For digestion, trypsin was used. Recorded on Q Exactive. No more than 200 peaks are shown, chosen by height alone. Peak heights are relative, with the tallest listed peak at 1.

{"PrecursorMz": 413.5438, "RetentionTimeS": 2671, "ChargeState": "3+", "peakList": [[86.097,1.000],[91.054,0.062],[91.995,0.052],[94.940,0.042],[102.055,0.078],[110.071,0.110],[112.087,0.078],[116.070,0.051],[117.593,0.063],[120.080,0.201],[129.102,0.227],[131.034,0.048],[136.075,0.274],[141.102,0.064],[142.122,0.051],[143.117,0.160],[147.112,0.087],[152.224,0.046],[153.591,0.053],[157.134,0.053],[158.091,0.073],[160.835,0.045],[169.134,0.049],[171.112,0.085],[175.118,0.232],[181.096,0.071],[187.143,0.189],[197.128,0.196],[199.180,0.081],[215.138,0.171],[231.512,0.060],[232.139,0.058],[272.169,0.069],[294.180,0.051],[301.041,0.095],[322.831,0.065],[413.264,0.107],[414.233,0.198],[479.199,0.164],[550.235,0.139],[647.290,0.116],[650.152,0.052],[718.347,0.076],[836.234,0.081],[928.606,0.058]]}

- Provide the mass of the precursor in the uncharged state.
  1237.610 Da, obtained as 3 × (m/z − 1.00728).

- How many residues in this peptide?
  It contains 11 residues.

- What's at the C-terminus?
  R, arginine.

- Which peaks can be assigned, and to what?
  {"175.118": "y_1", "232.139": "y_2", "479.199": "y_4", "550.235": "y_5", "647.290": "y_6", "215.138": "b_2", "158.091": "y_1-NH3", "197.128": "b_2-H2O", "187.143": "a_2", "86.097": "immonium L/I", "112.087": "immonium R-NH3", "136.075": "immonium Y"}

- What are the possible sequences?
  {"LTLTYPASC[+57.0215]GR": "99%"}

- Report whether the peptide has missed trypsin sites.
  No, none.

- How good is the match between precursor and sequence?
  Theoretical m/z 413.5448; mass error -2.4 ppm.

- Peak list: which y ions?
  y1, y2, y4, y5 and y6.